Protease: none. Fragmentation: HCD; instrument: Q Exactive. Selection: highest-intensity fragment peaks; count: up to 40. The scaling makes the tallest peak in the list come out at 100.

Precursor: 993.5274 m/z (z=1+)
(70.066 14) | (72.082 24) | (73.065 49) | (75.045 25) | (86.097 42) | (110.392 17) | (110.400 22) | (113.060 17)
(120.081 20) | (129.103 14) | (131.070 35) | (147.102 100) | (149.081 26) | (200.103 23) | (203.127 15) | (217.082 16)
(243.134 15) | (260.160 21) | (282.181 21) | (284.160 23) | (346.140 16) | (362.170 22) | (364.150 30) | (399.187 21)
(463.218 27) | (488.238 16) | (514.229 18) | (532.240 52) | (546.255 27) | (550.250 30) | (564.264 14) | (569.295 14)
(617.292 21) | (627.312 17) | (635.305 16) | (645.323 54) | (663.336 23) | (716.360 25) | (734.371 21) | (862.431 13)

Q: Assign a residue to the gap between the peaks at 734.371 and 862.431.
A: The match is glutamine (Q): gap 128.060, residue mass 128.059.

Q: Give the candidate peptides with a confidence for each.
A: VFDTSIAQL
How sure: 99%

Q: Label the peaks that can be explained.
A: 645.32 b6-H2O, 532.24 b5-H2O, 86.10 Imm-L/I, 550.25 b5, 364.15 int FDT, 463.22 b4, 716.36 b7-H2O, 72.08 Imm-V, 663.34 b6, 362.17 b3, 734.37 b7, 260.16 y2, 120.08 Imm-F, 346.14 int FDT-H2O, 862.43 b8

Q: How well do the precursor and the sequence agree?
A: theoretical_mz=993.5251; error=+2.3 ppm.

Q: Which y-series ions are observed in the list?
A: y2.

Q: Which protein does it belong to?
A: E3 ubiquitin-protein ligase SIAH1 (SIAH1, Q8IUQ4), residues 258 to 266.